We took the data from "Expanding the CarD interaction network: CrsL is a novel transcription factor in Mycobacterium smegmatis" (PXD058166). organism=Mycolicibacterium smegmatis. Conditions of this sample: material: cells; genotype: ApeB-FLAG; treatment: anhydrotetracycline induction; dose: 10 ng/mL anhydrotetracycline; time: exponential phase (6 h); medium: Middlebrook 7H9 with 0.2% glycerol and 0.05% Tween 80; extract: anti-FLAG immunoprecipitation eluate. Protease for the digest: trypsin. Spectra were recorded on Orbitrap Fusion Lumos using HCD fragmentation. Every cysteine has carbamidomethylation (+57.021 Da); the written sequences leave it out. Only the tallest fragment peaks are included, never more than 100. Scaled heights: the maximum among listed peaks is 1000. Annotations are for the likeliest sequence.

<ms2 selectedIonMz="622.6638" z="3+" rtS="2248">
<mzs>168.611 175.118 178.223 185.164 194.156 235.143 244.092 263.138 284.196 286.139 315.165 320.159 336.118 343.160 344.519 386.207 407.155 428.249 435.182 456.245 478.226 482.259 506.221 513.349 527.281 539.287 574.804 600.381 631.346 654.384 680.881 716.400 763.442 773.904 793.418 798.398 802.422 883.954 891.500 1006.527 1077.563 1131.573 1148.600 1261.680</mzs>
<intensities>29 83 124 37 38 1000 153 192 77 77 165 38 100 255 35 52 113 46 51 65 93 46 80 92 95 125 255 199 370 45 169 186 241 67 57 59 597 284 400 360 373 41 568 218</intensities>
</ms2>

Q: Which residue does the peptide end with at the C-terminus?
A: R = arginine.

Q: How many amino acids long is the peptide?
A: Number of residues: 18.

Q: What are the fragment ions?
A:
175.12 y1
235.14 a2
244.09 int GDA
263.14 b2
284.20 int AVI
286.14 int DAV
320.16 b3
336.12 int YGD
343.16 int GDAV
407.16 int YGDA
435.18 b4
478.23 a5
506.22 b5
513.35 y4
539.29 y10++
574.80 y11++
600.38 y5
631.35 y12++
680.88 y13++
716.40 y14++
763.44 y6
773.90 y15++
793.42 y16-H2O++
802.42 y16++
883.95 y17++
891.50 y8
1006.53 y9
1077.56 y10
1131.57 y11-NH3
1148.60 y11
1261.68 y12

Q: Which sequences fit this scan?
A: {"VYGDAVIAADGAYSPIKR": "99%"}

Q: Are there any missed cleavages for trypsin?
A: The sequence shows 1: after K17.

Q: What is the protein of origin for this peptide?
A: Geranylgeranyl reductase (MSMEI_0998, I7G7T9), residues 147 to 164.